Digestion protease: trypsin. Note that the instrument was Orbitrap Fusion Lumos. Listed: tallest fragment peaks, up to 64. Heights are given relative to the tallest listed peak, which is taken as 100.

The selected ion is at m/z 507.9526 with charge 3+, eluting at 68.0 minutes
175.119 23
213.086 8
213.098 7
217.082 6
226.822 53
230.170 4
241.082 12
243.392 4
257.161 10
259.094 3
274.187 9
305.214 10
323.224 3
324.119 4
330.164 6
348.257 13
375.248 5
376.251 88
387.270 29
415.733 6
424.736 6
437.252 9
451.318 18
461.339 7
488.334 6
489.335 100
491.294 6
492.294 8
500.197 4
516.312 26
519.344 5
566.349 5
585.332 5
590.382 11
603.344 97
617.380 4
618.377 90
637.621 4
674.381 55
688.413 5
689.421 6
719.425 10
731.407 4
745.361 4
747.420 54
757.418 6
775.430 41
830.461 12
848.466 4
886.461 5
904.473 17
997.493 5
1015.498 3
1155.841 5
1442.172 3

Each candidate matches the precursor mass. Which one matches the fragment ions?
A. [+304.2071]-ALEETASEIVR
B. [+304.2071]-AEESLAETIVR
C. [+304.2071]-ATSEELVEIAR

[+304.2071]-ALEETASEIVR (A).

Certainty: almost certain
Labelled peaks:
175.12	y1
217.08	internal SE
241.08	internal EE-H2O
257.16	y2-NH3
259.09	internal EE
274.19	y2
305.21	intact tag
330.16	internal SEI
348.26	a1
376.25	b1
387.27	y3
461.34	a2
489.34	b2
516.31	y4
585.33	y5-H2O
590.38	a3
603.34	y5
618.38	b3
674.38	y6
719.43	a4
747.42	b4
757.42	y7-H2O
775.43	y7
830.46	b5-H2O
848.47	b5
886.46	y8-H2O
904.47	y8
1015.50	y9-H2O